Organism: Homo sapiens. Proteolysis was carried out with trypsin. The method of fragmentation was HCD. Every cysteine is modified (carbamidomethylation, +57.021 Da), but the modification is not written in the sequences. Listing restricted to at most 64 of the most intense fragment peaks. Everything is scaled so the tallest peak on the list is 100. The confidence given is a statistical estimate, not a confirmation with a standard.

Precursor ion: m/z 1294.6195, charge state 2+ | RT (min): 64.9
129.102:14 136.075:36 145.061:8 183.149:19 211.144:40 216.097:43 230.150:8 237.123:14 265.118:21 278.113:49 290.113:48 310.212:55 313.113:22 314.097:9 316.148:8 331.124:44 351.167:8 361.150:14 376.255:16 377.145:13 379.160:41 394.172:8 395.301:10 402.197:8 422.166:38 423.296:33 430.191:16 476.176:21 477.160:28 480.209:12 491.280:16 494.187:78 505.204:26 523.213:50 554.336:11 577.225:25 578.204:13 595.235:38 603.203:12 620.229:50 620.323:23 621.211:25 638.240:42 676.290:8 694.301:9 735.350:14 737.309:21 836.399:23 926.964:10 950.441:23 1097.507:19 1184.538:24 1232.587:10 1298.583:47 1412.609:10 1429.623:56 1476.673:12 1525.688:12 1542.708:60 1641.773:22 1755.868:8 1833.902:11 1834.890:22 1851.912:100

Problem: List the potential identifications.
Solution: [Carbamyl]-TYNTDVPLVLMNSFNTDEDTKK (confident, 99%)

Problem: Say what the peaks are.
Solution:
376.26	y3
491.28	y4
620.32	y5
735.35	y6
836.40	y7
950.44	y8
1097.51	y9
1184.54	y10
1298.58	y11
1429.62	y12
1542.71	y13
1641.77	y14
1851.91	y16
145.06	b1
422.17	b3
523.21	b4
638.24	b5
737.31	b6
129.10	y1-H2O
1412.61	y12-NH3
1525.69	y13-NH3
1833.90	y16-H2O
1834.89	y16-NH3
290.11	b2-H2O
505.20	b4-H2O
620.23	b5-H2O
621.21	b5-NH3
394.17	a3
183.15	internal-PL-CO
211.14	internal-PL
216.10	internal-NT
230.15	internal-TK
278.11	internal-YN
310.21	internal-VPL
313.11	internal-NTD-H2O
316.15	internal-TDV
331.12	internal-NTD
361.15	internal-YNT-H2O
379.16	internal-YNT
423.30	internal-PLVL
430.19	internal-NTDV
494.19	internal-YNTD
554.34	internal-PLVLM
136.08	imm Y